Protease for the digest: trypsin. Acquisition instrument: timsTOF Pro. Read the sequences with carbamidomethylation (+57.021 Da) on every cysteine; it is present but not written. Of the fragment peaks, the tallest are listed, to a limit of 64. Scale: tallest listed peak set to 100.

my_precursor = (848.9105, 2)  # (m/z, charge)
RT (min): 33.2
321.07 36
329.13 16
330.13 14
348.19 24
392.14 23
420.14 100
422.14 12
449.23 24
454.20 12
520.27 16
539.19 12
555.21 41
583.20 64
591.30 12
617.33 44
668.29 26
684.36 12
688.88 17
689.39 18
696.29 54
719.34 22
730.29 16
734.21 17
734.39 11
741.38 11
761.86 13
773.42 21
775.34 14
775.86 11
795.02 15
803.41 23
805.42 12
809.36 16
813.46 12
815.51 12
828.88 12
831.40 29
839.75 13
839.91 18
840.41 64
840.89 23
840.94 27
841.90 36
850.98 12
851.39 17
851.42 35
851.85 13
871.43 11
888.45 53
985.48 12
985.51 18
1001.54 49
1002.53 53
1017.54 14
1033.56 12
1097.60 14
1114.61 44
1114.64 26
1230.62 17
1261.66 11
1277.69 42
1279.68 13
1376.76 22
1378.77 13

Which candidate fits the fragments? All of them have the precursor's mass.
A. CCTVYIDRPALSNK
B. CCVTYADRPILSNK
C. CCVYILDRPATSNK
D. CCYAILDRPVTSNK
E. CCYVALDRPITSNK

Option C, CCVYILDRPATSNK.

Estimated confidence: very strong, 99%
Interpreted peaks: 321.07 b2, 348.19 y3, 392.14 a3, 420.14 b3, 449.23 y4, 520.27 y5, 555.21 a4, 583.20 b4, 617.33 y6, 668.29 a5, 688.88 y12²⁺, 696.29 b5, 773.42 y7, 775.86 b13²⁺, 809.36 b6, 839.91 precursor-H2O²⁺, 840.41 precursor-NH3²⁺, 871.43 y8-NH3, 888.45 y8, 1001.54 y9, 1097.60 y10-NH3, 1114.61 y10, 1277.69 y11, 1376.76 y12